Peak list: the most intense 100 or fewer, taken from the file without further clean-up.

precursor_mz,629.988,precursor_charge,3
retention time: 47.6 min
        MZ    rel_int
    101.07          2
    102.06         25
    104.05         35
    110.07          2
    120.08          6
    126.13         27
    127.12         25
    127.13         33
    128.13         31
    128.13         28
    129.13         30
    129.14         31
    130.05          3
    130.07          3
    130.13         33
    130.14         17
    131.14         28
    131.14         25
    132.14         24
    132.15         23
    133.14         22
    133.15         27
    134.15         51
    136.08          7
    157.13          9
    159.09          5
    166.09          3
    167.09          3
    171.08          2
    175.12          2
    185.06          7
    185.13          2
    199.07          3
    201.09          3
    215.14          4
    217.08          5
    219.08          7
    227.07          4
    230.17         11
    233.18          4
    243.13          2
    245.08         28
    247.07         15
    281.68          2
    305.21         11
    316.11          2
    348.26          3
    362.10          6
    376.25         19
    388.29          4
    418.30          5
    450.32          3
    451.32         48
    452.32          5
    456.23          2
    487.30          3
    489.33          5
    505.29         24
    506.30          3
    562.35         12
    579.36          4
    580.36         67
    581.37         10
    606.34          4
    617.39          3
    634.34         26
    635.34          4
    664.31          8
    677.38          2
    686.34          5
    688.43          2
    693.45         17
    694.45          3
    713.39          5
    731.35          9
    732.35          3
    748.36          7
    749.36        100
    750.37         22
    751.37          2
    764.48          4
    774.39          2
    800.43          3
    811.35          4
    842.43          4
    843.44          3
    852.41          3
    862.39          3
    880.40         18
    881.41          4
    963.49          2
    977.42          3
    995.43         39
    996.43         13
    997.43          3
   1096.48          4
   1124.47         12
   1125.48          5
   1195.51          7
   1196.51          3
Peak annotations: 451.32 is y1, 580.36 is y2, 693.45 is y3, 764.48 is y4, 376.25 is b1, 505.29 is b2, 634.34 is b3, 749.36 is b4, 880.40 is b5, 995.43 is b6, 1124.47 is b7, 1195.51 is b8, 562.35 is y2-H2O, 281.68 is y2-H2O++, 731.35 is b4-H2O, 862.39 is b5-H2O, 977.42 is b6-H2O, 348.26 is a1, 606.34 is a3, 852.41 is a5, 1096.48 is a7, 157.13 is internal AI-CO, 185.13 is internal AI, 201.09 is internal EA, 215.14 is internal IE-CO, 217.08 is internal ED-CO, 219.08 is internal DM-CO, 227.07 is internal ED-H2O, 243.13 is internal IE, 245.08 is internal ED, 247.07 is internal DM, 316.11 is internal DEA, 362.10 is internal DMD, 102.06 is imm(E), 104.05 is imm(M), 305.21 is cleaved tag, 126.13 is tag reporter, 127.12 is tag reporter, 127.13 is tag reporter, 128.13 is tag reporter, 128.13 is tag reporter, 129.13 is tag reporter, 129.14 is tag reporter, 130.13 is tag reporter, 130.14 is tag reporter, 131.14 is tag reporter, 131.14 is tag reporter, 132.14 is tag reporter, 132.15 is tag reporter, 133.14 is tag reporter, 133.15 is tag reporter, 134.15 is tag reporter, 452.32 is y1 iso1, 506.30 is b2 iso1, 581.37 is y2 iso1, 635.34 is b3 iso1, 694.45 is y3 iso1, 732.35 is b4-H2O iso1, 750.37 is b4 iso1, 751.37 is b4 iso2, 881.41 is b5 iso1, 996.43 is b6 iso1, 997.43 is b6 iso2, 1125.48 is b7 iso1, 1196.51 is b8 iso1
Likeliest peptide: [TMTpro]-AEEDMDEAIEK[TMTpro]
ID confidence: confident
Modified residues: a TMTpro tag on the N-terminus and a TMTpro tag on K11
Intensity explained: 89%
Cleavages seen: 10 of 10
Source protein: Microtubule-associated protein 1B (MAP1B, P46821)
Protein's organism: Homo sapiens
Neutral mass: 1886.942 Da
Order not shown by the fragments: none

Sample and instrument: The sample under study is from Homo sapiens. Experimental condition: strain: PC3; fraction: 17. Proteins were subjected to digestion with trypsin. Data were collected with HCD fragmentation on Q Exactive.